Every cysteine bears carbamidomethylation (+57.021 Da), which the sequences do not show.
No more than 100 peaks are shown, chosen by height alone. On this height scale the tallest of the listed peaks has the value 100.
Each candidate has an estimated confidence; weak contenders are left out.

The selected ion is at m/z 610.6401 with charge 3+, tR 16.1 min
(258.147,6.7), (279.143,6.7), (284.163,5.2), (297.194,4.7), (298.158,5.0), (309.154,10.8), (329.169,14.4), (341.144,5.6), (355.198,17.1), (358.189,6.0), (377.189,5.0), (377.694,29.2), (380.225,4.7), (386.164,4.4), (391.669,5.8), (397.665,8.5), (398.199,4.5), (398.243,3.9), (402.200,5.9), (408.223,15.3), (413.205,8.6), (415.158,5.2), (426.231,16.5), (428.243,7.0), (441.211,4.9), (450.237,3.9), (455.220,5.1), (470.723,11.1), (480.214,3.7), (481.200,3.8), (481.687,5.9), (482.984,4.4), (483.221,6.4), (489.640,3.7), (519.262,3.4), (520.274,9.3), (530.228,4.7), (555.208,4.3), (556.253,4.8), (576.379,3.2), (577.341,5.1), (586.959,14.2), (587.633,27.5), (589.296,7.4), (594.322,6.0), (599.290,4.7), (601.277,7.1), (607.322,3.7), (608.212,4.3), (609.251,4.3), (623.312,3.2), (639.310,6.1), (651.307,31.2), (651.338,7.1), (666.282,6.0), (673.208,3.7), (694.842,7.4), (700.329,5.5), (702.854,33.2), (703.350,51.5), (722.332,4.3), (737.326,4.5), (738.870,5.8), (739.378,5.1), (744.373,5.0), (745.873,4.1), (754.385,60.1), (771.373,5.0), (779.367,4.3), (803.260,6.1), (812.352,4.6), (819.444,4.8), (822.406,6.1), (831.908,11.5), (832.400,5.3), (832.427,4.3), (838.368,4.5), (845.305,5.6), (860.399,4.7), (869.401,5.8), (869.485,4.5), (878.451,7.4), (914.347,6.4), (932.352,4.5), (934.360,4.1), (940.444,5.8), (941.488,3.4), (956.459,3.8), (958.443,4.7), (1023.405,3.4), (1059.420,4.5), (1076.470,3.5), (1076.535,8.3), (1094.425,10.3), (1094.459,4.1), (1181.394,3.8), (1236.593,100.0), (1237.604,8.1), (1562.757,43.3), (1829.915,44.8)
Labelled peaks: 520.274 = y4+, 329.169 = y5++, 754.385 = y6+, 377.694 = y6++, 869.401 = y7+, 940.444 = y8+, 470.723 = y8++, 1236.593 = y11+, 702.854 = y13++, 1562.757 = y15+, 586.959 = y17+++, 355.198 = b4+, 426.231 = b5+, 594.322 = b7+, 819.444 = b9+, 1076.535 = b12+, 822.406 = y16-H2O++, 408.223 = b5-H2O+, 1829.915 = prec+, 386.164 = QAAD internal, 483.221 = HAHH internal, 703.350 = y13++ M+1, 1237.604 = y11+ M+1
Call: APVSAPAPQAADPHAHHR (99%)
Chemical formula: C79H120N28O23 | Calculated monoisotopic mass: 1828.9081 Da | Precursor error: -5.3 ppm | Intensity explained: 53% | Backbone bonds with an ion: 11 of 17 | Source protein: Copper resistance protein B (CCNA_01016, A0A0H3C699) | Protein's organism: Caulobacter vibrioides | Measured neutral mass: 1828.898 Da | Order taken from the database: P2-V3, P6-A7, P8-Q9, A15-R18

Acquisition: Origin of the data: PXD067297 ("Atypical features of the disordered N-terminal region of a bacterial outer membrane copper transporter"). The sample originates from Caulobacter vibrioides NA1000. Sample details: strain: NA1000; medium: PYE. Proteolysis was carried out with trypsin. Note that the instrument was timsTOF Pro.